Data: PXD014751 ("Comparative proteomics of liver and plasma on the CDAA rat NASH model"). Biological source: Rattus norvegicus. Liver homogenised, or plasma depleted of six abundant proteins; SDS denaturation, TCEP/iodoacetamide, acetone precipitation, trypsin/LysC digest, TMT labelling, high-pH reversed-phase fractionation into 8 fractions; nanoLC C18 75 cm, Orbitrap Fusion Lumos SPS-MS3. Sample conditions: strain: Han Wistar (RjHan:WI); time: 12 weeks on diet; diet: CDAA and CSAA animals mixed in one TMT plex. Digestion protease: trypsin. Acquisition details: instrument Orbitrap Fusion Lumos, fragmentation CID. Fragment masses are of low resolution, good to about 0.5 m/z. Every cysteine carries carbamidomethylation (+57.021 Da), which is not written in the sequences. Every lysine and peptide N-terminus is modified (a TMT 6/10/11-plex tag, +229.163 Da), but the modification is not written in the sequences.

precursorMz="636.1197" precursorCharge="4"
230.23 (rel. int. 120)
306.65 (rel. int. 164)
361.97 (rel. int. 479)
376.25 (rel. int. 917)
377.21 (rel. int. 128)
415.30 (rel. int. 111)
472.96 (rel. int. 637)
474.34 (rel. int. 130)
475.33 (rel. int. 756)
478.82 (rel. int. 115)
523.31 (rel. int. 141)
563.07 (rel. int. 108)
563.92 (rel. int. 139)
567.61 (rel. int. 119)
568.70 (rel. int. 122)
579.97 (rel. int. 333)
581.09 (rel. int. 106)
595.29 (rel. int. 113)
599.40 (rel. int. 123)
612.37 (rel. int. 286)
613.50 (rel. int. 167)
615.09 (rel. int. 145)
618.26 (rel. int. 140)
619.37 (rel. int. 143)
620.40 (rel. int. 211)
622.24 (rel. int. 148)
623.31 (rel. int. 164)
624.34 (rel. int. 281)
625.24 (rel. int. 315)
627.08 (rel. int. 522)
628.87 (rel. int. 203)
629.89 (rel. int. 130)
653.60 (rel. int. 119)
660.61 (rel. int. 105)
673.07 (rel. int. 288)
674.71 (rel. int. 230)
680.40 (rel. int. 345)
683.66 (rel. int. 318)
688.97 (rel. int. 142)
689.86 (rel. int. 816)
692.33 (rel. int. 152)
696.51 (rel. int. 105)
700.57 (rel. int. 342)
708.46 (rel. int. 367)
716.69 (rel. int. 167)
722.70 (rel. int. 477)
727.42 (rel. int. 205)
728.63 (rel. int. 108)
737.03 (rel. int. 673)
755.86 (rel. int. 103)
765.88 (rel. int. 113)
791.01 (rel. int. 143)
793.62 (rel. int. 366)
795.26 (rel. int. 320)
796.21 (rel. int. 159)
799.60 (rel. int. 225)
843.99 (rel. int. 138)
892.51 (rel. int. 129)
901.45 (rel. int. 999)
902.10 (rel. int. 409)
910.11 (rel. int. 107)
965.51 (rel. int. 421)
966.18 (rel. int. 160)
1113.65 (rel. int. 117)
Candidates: {"KLEDTLWAGLTDQHVK": 0.99}
Chemical formula: C107[13C]12H192N25[15N]3O32
Monoisotopic mass: 2540.4571 Da
Error: -2.9 ppm
Share of listed intensity explained: 54%
Bond coverage: 14 of 15
Source protein: 3-ketoacyl-CoA thiolase, mitochondrial (Acaa2, P13437)
Residues: 143-158
Neutral mass: 2540.450 Da
Peptide ends: one end was not made by the enzyme
Order not shown by the fragments: K1-L2
What each peak is:
230.23 (rel. int. 120) n/a
306.65 (rel. int. 164) y(3)++
361.97 (rel. int. 479) n/a
376.25 (rel. int. 917) y(1)
377.21 (rel. int. 128) y(1) M+1
415.30 (rel. int. 111) b(3)++
472.96 (rel. int. 637) b(4)++
474.34 (rel. int. 130) n/a
475.33 (rel. int. 756) y(2)
478.82 (rel. int. 115) y(6)++
523.31 (rel. int. 141) b(5)++
563.07 (rel. int. 108) n/a
563.92 (rel. int. 139) y(8)++
567.61 (rel. int. 119) n/a
568.70 (rel. int. 122) n/a
579.97 (rel. int. 333) b(6)++
581.09 (rel. int. 106) n/a
595.29 (rel. int. 113) y(3)-NH3
599.40 (rel. int. 123) y(9)++
612.37 (rel. int. 286) y(3)
613.50 (rel. int. 167) n/a
615.09 (rel. int. 145) n/a
618.26 (rel. int. 140) n/a
619.37 (rel. int. 143) n/a
620.40 (rel. int. 211) n/a
622.24 (rel. int. 148) n/a
623.31 (rel. int. 164) n/a
624.34 (rel. int. 281) n/a
625.24 (rel. int. 315) n/a
627.08 (rel. int. 522) n/a
628.87 (rel. int. 203) n/a
629.89 (rel. int. 130) n/a
653.60 (rel. int. 119) n/a
660.61 (rel. int. 105) n/a
673.07 (rel. int. 288) b(7)++
674.71 (rel. int. 230) n/a
680.40 (rel. int. 345) n/a
683.66 (rel. int. 318) n/a
688.97 (rel. int. 142) n/a
689.86 (rel. int. 816) b(14)+++
692.33 (rel. int. 152) y(10)++
696.51 (rel. int. 105) n/a
700.57 (rel. int. 342) b(2)
708.46 (rel. int. 367) b(8)++
716.69 (rel. int. 167) n/a
722.70 (rel. int. 477) n/a
727.42 (rel. int. 205) n/a
728.63 (rel. int. 108) n/a
737.03 (rel. int. 673) b(9)++
755.86 (rel. int. 103) n/a
765.88 (rel. int. 113) n/a
791.01 (rel. int. 143) n/a
793.62 (rel. int. 366) b(10)++
795.26 (rel. int. 320) n/a
796.21 (rel. int. 159) n/a
799.60 (rel. int. 225) y(12)++
843.99 (rel. int. 138) b(11)++
892.51 (rel. int. 129) b(12)-H2O++
901.45 (rel. int. 999) b(12)++
902.10 (rel. int. 409) n/a
910.11 (rel. int. 107) n/a
965.51 (rel. int. 421) b(13)++
966.18 (rel. int. 160) n/a
1113.65 (rel. int. 117) n/a